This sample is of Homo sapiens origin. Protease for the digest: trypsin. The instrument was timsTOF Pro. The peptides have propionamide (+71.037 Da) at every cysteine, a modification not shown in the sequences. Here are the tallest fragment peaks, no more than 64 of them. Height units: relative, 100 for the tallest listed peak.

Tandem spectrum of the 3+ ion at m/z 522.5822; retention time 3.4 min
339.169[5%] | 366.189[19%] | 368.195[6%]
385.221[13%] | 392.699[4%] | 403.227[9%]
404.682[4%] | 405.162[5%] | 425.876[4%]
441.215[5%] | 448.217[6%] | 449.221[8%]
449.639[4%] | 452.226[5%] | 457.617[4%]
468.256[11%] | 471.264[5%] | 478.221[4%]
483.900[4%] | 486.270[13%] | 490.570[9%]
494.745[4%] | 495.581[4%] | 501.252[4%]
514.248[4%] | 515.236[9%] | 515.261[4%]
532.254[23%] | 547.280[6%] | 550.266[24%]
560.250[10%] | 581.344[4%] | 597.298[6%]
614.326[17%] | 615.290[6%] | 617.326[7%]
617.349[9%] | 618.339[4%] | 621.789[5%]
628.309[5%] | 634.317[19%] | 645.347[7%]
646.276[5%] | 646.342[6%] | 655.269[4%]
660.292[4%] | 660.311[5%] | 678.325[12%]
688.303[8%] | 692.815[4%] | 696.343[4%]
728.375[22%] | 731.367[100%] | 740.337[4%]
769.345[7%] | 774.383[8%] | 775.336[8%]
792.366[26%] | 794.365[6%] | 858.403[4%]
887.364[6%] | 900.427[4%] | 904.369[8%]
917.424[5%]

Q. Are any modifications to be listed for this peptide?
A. Yes. On the peptide: oxidation on M4 and oxidation on M9.

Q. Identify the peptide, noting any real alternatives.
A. KQQM(+15.99)LENQM(+15.99)EVR
Chance of being right: 99%

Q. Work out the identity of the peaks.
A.
  403.227 y3
  550.266 y4
  678.325 y5
  792.366 y6
  385.221 b3
  532.254 b4
  645.347 b5
  774.383 b6
  486.270 y4-64
  614.326 y5-64
  660.311 y5-18
  728.375 y6-64
  775.336 y6-17
  904.369 y7-17
  368.195 b3-17
  468.256 b4-64
  514.248 b4-18
  515.236 b4-17
  581.344 b5-64
  628.309 b5-17
  617.349 a5
  501.252 parent-64^3+

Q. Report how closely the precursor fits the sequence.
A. Since the calculated m/z is 522.5852, the error works out to -5.7 ppm.

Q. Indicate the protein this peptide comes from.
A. Spectrin beta chain, non-erythrocytic 1 (SPTBN1, Q01082), residues 1421 to 1432.

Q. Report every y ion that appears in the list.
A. y3, y4, y5 and y6.